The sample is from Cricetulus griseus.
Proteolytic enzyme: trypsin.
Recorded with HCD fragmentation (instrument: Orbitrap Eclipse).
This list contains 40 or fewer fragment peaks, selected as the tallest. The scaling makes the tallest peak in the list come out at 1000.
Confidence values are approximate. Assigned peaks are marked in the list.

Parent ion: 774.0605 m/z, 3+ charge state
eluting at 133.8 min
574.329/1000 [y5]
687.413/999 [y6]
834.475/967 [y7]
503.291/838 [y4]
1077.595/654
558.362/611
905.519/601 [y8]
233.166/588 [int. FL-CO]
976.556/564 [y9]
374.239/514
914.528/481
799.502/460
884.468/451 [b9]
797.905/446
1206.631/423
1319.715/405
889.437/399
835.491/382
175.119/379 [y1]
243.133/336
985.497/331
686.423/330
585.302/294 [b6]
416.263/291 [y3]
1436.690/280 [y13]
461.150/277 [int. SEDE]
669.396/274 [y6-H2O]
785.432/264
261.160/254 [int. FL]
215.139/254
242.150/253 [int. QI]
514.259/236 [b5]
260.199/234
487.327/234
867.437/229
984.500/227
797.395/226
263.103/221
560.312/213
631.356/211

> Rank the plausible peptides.
1) NSAQIASLVSEDEAAFLASLQR | 99%

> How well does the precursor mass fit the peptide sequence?
We calculate m/z 774.0642, so the error is -4.7 ppm.